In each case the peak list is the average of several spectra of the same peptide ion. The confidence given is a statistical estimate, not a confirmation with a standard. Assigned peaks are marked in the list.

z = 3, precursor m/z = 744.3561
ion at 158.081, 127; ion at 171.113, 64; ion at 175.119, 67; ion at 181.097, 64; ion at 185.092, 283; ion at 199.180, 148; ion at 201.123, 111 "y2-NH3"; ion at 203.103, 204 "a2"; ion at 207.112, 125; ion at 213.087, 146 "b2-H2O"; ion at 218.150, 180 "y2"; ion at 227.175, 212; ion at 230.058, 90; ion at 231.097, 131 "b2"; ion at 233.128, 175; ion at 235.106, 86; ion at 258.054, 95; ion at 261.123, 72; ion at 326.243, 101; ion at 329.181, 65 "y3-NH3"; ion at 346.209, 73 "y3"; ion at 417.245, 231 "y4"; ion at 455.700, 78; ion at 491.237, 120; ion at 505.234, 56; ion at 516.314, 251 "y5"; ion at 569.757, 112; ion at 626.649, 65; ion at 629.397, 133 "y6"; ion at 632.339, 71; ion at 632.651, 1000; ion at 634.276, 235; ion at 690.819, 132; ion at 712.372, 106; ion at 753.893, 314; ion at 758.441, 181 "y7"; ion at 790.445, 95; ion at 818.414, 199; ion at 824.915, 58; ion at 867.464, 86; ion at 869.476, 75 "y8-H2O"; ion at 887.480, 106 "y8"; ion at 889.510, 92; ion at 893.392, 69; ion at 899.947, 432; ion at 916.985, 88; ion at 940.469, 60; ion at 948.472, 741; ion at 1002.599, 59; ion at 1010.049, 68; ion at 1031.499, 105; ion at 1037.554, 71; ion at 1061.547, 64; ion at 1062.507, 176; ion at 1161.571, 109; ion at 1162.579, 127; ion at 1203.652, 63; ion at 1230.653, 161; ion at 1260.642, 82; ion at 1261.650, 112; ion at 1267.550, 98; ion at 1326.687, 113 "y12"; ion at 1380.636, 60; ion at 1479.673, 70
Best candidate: ETPYEPM[+57.0215]PENVEEIVAQAK (very likely); else ETPYE[+57.0215]PMPENVEEIVAQAK (long shot)
Modifications: carbamidomethylation on M7 | Source protein: Peptide transporter CstA (cstA, P15078) | Residues: 680-698 | Order not shown by the fragments: E1-T2, P3-M7, P8-V11, A18-K19

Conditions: The sample is from Escherichia coli. Fragmentation by HCD.